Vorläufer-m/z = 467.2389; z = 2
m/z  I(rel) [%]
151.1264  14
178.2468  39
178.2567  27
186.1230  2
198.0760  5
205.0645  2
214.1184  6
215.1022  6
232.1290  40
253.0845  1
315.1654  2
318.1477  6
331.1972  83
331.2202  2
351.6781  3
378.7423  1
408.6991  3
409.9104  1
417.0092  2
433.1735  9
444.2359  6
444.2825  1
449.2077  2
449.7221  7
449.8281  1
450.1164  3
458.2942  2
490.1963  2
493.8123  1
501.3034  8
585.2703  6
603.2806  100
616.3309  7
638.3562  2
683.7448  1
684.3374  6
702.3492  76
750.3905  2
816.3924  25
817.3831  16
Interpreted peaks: 232.1290 (y2 +NV); 331.1972 (y3 +V); 444.2825 (y4 +L); 501.3034 (y5 +G); 616.3309 (y6 +D); 205.0645 (b2 +GM[+15.9949]); 318.1477 (b3 +L); 433.1735 (b4 +D); 490.1963 (b5 +G); 603.2806 (b6 +L); 702.3492 (b7 +V); 816.3924 (b8 +N); 214.1184 (y2-H2O); 215.1022 (y2-NH3); 585.2703 (b6-H2O); 684.3374 (b7-H2O)
Ranking: {"GM[+15.9949]LDGLVNV": "99%"}
Mass error: -0.5 ppm
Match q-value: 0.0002
Protein match: DnaJ homolog subfamily C member 10 (DNAJC10, Q8IXB1)
Organism: Homo sapiens
Precursor neutral mass: 932.463 Da
Order taken from the database: G1-M2

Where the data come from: Biological source: Homo sapiens. HLA class I immunopeptidome of the JY cell line was measured with synthetic tumor-associated peptides (TUMAPs) spiked in at different amounts. The design is a dilution series of the added peptides with triplicate runs per level. Conditions of this sample: strain: JY cell line. The workflow contained no protease digestion step. Which fragmentation method? CID.